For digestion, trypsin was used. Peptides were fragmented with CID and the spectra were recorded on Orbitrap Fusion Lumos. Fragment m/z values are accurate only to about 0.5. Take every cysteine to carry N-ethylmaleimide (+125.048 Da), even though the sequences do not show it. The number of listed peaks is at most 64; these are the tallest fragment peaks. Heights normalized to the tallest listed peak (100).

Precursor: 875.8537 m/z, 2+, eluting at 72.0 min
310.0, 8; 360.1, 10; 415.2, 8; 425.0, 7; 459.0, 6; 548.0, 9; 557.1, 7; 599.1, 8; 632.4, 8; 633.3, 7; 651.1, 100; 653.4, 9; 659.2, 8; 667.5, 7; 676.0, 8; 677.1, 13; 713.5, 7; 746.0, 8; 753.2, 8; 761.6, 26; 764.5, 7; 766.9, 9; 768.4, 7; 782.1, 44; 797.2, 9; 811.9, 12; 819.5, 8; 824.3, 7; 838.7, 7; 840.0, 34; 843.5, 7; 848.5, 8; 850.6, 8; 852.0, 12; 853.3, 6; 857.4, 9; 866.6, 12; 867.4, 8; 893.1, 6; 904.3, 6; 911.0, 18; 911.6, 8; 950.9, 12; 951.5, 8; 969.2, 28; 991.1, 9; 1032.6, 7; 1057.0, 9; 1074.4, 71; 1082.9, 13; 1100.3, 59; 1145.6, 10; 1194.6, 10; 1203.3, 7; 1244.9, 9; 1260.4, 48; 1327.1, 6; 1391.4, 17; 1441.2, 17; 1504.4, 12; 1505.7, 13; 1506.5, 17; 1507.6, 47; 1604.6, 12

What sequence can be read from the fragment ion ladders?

Converting the precursor at m/z 875.8537 (2+) to neutral mass gives 1749.693 Da.

Start at 19.018 (water plus a proton) and follow the y series from the C-terminus:
y2 310.0: +291.0 = a gap consistent with K/Q + Y
y3 425.0: +115.0 = D
y5 651.1: +226.1 = a gap consistent with E + P, or L/I + L/I
y6 782.1: +131.0 = M
y7 911.0: +128.9 = E
y8 1074.4: +163.4 = Y
y9 1203.3: +128.9 = E
y10 1260.4: +57.1 = G
y11 1391.4: +131.0 = M
Step from the final y ion to the whole peptide (MH+): 359.3 = a gap consistent with C(+125.05) + M

b series | from N-terminus | start H+ (1.007):
b(n) 360.1: +359.1 = a gap consistent with C(+125.05) + M
b(n) 548.0: +187.9 = a gap consistent with G + M, or S + T
b(n) 677.1: +129.1 = E
b(n) 840.0: +162.9 = Y
b(n) 969.2: +129.2 = E
b(n) 1100.3: +131.1 = M
b(n) 1441.2: +340.9 = a gap consistent with C(+125.05) + L/I
b(n) 1604.6: +163.4 = Y
From the last b ion to the whole peptide (MH+, less water): 128.1 = K/Q

From these steps alone: [359.1 Da]MGEYEM[226.1 Da]DY(K/Q).

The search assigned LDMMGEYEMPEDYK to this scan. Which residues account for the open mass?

359.1 Da is LDM, whose residues add up to 359.151.
226.1 Da is PE, whose residues add up to 226.095.
Total: 1749.694 Da calculated, 1749.693 Da from the precursor.

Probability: 99%
What each peak is: 651.1 (y5), 1074.4 (y8), 1100.3 (b9), 1260.4 (y10), 782.1 (y6), 840.0 (b7), 969.2 (b8), 761.6 (y12^2), 911.0 (y7), 1441.2 (b12), 1391.4 (y11), 677.1 (b6), 1604.6 (b13), 866.6 (parent-18^2), 1504.4 (y12-18), 360.1 (b3), 548.0 (b5), 310.0 (y2), 819.5 (y13^2), 659.2 (b6-18), 425.0 (y3), 1203.3 (y9), 893.1 (y7-18)